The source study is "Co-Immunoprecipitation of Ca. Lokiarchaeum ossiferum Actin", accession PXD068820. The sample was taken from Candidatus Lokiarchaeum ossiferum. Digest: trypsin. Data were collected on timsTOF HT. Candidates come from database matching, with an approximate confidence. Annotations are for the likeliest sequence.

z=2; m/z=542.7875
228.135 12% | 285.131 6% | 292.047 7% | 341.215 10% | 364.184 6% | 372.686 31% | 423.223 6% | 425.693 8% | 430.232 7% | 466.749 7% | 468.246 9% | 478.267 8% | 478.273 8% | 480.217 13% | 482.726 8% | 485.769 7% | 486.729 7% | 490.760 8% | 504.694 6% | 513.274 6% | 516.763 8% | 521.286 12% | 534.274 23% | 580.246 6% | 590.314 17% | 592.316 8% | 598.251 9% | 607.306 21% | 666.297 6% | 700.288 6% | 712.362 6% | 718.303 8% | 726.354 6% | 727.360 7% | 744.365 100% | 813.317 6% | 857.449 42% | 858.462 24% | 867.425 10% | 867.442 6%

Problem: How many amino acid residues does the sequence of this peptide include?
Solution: Number of residues: 10.

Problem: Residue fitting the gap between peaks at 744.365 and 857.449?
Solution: The observed gap, 113.084, agrees with the residue mass of leucine or isoleucine (L/I), 113.084.

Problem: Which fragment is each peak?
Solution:
607.306 → y6
744.365 → y7 +H
372.686 → y7^2
857.449 → y8 +I
485.769 → y9^2 +L
228.135 → b2 +NL
341.215 → b3 +I
478.273 → b4 +H
592.316 → b5 +N
867.425 → b8 +TSS
726.354 → y7-H2O
534.274 → precursor-NH3^2

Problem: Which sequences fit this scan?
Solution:
- NLIHNTSSAK | confident